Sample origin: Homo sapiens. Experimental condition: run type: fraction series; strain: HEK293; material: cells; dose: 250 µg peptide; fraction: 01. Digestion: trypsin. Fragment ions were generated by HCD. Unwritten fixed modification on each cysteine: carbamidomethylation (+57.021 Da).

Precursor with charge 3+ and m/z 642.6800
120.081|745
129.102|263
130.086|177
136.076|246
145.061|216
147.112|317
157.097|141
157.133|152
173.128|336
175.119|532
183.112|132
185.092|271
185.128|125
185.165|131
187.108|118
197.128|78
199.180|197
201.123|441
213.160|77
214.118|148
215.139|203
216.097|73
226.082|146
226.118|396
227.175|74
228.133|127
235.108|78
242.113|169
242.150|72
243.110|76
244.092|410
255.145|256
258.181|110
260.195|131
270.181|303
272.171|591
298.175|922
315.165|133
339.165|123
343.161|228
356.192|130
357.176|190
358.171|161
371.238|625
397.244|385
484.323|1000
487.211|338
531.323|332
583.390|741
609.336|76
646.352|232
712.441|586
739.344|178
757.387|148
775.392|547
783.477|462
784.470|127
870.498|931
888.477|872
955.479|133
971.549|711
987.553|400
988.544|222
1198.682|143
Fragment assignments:
- y4, 484.323
- y8, 870.498
- y5, 583.390
- y9, 971.549
- y3, 371.238
- y2, 272.171
- y6, 712.441
- y1, 175.119
- y7, 783.477
- internal-NE, 244.092
- b2-H2O, 226.118
- b4, 487.211
- y2-NH3, 255.145
- internal-VNE, 343.161
- b1, 145.061
- internal-LT, 215.139
- internal-NEL, 357.176
- b3, 358.171
- internal-VN, 214.118
- internal-NE-H2O, 226.082
- y11, 1198.682
- b8, 955.479
- internal-VI-CO, 185.165
- internal-LQN, 356.192
- internal-NL, 228.133
- internal-NEL-H2O, 339.165
- internal-VP, 197.128
- internal-VI, 213.160
- internal-QN, 243.110
- internal-NE-CO, 216.097
- internal-LQ, 242.150
Top candidate: (+43.01)-TVNELQNLTSAEVIVPR 0.99
Mods: carbamylation on the N-terminus; Calculated mass: 1925.0218 Da; Error: -1.9 ppm; Matched intensity: 52%; Cleavages seen: 13 of 16; Protein: Insulin-like growth factor 2 mRNA-binding protein 2 (IGF2BP2, Q9Y6M1); Location: 531-547; Residues whose order the peaks leave open: V2-N3, L5-Q6, N7-L8